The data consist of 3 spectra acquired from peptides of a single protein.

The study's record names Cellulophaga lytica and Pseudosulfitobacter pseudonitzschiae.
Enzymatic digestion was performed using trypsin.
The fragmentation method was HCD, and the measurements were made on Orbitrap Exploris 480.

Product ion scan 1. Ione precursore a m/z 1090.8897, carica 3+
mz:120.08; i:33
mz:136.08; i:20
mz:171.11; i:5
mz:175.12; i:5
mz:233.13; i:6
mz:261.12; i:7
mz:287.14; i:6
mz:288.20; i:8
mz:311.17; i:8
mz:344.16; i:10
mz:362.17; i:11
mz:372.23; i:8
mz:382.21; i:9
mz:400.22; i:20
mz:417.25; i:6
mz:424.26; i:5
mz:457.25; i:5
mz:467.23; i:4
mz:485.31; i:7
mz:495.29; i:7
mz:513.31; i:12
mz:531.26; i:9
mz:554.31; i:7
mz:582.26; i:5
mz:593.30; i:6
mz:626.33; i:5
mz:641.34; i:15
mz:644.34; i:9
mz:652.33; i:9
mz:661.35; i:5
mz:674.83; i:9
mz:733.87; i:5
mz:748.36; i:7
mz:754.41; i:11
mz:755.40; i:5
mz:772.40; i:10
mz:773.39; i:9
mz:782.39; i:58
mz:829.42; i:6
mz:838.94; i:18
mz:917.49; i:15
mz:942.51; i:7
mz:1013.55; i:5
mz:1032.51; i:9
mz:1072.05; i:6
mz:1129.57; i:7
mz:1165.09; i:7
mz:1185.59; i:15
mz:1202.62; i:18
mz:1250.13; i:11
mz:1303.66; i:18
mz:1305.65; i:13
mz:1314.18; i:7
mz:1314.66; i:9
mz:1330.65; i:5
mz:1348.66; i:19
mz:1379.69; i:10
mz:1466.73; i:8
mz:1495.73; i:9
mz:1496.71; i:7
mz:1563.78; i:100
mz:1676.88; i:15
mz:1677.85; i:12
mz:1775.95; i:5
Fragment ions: 120.08 [immonium F], 136.08 [immonium Y], 171.11 [b2], 175.12 [y1], 233.13 [internal PY-CO], 261.12 [internal PY], 287.14 [internal GASA], 288.20 [y2], 311.17 [b4-H2O], 344.16 [internal PYT-H2O], 362.17 [internal PYT], 372.23 [a5], 382.21 [b5-H2O], 400.22 [b5], 417.25 [y3], 467.23 [internal GYFV], 495.29 [b6-H2O], 593.30 [y10-NH3++], 626.33 [b7-H2O], 641.34 [y5], 644.34 [b7], 652.33 [y11++], 733.87 [y12++], 772.40 [b8], 773.39 [y13-H2O++], 782.39 [y13++], 829.42 [b9], 838.94 [y14++], 917.49 [y7], 942.51 [b10], 1013.55 [b11], 1032.51 [y8], 1072.05 [y18++], 1129.57 [y19++], 1165.09 [y20++], 1185.59 [b13], 1202.62 [y10], 1250.13 [y22++], 1303.66 [y11], 1305.65 [y23-NH3++], 1330.65 [b14-H2O], 1348.66 [b14], 1379.69 [y24++], 1466.73 [y12], 1495.73 [b15], 1563.78 [y13], 1676.88 [y14]
Possible sequences:
* LGASALMQGLADGYFVLPYTIGDYLSHEIR [secure]

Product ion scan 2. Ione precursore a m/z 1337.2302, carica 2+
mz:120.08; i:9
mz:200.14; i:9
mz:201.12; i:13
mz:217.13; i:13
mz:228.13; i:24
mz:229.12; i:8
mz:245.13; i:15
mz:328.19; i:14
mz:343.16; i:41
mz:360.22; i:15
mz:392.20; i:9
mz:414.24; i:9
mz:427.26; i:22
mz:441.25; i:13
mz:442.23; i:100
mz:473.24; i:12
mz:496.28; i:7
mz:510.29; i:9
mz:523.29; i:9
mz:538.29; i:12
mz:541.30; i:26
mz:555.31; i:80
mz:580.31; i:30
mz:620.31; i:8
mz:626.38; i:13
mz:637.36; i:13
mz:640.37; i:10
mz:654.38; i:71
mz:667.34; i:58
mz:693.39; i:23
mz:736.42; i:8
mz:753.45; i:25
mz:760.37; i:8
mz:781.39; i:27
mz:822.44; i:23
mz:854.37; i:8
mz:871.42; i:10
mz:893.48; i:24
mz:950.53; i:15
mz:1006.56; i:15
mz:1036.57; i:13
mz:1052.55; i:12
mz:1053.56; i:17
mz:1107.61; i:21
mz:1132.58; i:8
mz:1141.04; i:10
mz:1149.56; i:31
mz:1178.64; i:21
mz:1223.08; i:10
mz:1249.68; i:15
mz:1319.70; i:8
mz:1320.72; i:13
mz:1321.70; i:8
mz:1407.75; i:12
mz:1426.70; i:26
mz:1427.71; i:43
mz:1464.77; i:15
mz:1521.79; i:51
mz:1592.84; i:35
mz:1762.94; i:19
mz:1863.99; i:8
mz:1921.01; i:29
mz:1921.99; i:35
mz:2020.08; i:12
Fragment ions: 200.14 [a2], 228.13 [b2], 328.19 [internal IDV], 343.16 [b3], 360.22 [y3], 414.24 [a4], 427.26 [internal DVIV], 442.23 [b4], 523.29 [y4], 538.29 [b5-NH3], 555.31 [b5], 580.31 [y5], 626.38 [a6], 637.36 [b6-NH3], 654.38 [b6], 693.39 [y6], 736.42 [b7-NH3], 753.45 [b7], 822.44 [y7], 893.48 [y8], 950.53 [b10-H2O], 1006.56 [y9], 1107.61 [y10], 1178.64 [y11], 1249.68 [y12], 1320.72 [y13], 1407.75 [y14], 1464.77 [y15], 1521.79 [y16], 1592.84 [y17], 1762.94 [y19], 1863.99 [y20], 1921.01 [y21], 2020.08 [y22]
Possible sequences:
* NIDVIVVGTGLAGGSAAATLAELGYNVK [secure]
Likely co-fragmented peptide: DIFPFLGNNNNPNYSALNPEFFK, 2+, precursor 1336.64. Ions: 229.12 [b2], 473.24 [b4], 667.34 [y5], 781.39 [y6], 1052.55 [y9], 1426.70 [y12]

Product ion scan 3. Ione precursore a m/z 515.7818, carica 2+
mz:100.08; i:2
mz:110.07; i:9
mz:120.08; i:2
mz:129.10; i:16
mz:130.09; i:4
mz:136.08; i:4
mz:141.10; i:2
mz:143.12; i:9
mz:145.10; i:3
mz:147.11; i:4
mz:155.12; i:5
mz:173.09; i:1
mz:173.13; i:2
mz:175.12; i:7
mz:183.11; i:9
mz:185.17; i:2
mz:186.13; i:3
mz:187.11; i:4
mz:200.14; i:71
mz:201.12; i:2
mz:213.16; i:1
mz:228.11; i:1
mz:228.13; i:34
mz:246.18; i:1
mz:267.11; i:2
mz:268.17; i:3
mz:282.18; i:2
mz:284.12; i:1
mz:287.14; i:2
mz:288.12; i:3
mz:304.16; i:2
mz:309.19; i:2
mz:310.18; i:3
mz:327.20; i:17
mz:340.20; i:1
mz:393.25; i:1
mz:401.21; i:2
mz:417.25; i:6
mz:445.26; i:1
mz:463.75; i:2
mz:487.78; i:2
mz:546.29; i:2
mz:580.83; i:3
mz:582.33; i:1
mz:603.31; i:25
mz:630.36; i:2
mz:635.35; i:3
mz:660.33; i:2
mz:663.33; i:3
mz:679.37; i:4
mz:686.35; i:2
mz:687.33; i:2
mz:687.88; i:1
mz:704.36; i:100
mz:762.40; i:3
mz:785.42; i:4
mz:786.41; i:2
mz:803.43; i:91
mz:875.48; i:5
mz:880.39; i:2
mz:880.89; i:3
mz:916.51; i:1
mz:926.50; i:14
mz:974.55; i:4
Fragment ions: 173.13 [internal VT-CO], 175.12 [y1], 183.11 [internal VT-H2O], 185.17 [internal LV-CO], 200.14 [a2], 201.12 [internal VT], 213.16 [internal LV], 228.13 [b2], 287.14 [y2-NH3], 288.12 [internal TGE], 304.16 [y2], 309.19 [b3-H2O], 310.18 [b3-NH3], 327.20 [b3], 401.21 [internal TGEI], 417.25 [y3], 546.29 [y4], 603.31 [y5], 686.35 [y6-H2O], 687.33 [y6-NH3], 704.36 [y6], 803.43 [y7], 916.51 [y8]
Possible sequences:
* NLVTGEIER [secure]

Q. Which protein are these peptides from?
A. succinate dehydrogenase (Celly_1407, F0RHX0, Cellulophaga lytica).

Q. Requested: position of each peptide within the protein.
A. NIDVIVVGTGLAGGSAAATLAELGYNVK (34-61), NLVTGEIER (209-217), LGASALMQGLADGYFVLPYTIGDYLSHEIR (465-494).

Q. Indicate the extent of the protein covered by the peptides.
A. covered=67; length=671 residues; coverage=10%